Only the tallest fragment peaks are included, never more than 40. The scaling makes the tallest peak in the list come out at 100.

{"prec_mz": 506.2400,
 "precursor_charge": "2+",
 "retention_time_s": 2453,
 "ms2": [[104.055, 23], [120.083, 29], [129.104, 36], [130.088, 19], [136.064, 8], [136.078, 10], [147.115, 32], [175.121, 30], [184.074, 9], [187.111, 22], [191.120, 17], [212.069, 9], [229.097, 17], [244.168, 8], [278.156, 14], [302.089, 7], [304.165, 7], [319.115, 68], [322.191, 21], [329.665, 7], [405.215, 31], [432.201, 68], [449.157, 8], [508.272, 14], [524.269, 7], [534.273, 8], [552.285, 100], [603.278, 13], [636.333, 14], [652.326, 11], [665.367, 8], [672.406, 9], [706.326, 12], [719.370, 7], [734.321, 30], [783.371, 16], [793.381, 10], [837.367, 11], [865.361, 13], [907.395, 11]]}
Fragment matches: 147.115 y1 +K | 278.156 y2 +M | 603.278 b4 | 734.321 b5 +M | 865.361 b6 +M | 129.104 y1-H2O | 130.088 y1-NH3 | 706.326 a5 | 837.367 a6 | 104.055 imm(M)
Peptide call: RMEWMMK, 0.95
Modifications: none
Calculated mass: 1010.4500 Da
Bonds covered: 3 of 6
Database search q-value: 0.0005
Observed mass: 1010.465 Da

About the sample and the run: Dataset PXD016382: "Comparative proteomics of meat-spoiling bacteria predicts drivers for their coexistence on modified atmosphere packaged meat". Sample conditions: material: bacterial cells; medium: meat simulation medium; time: exponential growth phase. Protease: trypsin. Tandem mass spectra were obtained on Q Exactive HF-X by means of HCD fragmentation.